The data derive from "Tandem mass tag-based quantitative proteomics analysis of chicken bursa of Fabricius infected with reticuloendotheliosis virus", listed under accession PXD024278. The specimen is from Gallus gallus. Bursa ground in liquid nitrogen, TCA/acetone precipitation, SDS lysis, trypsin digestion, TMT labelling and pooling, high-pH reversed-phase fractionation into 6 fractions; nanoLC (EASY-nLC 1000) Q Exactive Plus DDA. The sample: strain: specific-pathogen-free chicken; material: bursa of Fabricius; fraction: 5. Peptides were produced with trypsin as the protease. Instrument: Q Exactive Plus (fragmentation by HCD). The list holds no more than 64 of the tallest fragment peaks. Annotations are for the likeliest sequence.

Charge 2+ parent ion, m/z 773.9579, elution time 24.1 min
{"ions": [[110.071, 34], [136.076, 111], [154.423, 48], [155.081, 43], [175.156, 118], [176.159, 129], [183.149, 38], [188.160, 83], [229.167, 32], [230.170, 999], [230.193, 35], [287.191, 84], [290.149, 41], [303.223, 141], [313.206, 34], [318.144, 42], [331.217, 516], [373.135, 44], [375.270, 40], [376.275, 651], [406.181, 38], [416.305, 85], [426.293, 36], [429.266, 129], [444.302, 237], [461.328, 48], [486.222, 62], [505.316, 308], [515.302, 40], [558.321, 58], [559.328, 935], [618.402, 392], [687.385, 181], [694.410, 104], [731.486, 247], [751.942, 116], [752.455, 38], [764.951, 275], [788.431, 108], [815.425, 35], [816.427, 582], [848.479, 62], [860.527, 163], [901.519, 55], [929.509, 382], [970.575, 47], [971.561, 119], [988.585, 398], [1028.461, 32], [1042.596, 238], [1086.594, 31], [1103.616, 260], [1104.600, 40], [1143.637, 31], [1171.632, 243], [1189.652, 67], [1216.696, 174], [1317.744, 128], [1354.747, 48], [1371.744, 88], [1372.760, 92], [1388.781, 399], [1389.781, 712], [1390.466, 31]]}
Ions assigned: 376.28 -> y1 +K[+229.1629]; 505.32 -> y2 +E; 618.40 -> y3 +L; 731.49 -> y4 +I; 860.53 -> y5 +E; 988.59 -> y6 +Q; 1103.62 -> y7 +D; 1216.70 -> y8 +I; 331.22 -> b1 +[+229.1629]-T; 444.30 -> b2 +I; 559.33 -> b3 +D; 687.39 -> b4 +Q; 816.43 -> b5 +E; 929.51 -> b6 +I; 1042.60 -> b7 +L; 1171.63 -> b8 +E; 970.58 -> y6-H2O; 971.56 -> y6-NH3; 1086.59 -> y7-NH3; 426.29 -> b2-H2O; 303.22 -> a1; 416.31 -> a2; 788.43 -> a5; 901.52 -> a6; 1143.64 -> a8; 764.95 -> p-H2O++; 373.14 -> internal DQE; 486.22 -> internal IDQE; 230.17 -> cleaved tag
Leading candidate: [+229.1629]-TIDQEILEK[+229.1629] - 99%
PTMs: a TMT 6/10/11-plex tag on the N-terminus and a TMT 6/10/11-plex tag on K9 | Elemental formula: C63[13C]8H121N13[15N]2O22 | Monoisotopic mass: 1545.9020 Da | Share of listed intensity explained: 71% | Protein: N-acetylglucosamine-6-sulfatase (GNS, F1NI04) | Protein's organism: Gallus gallus | Precursor neutral mass: 1545.901 Da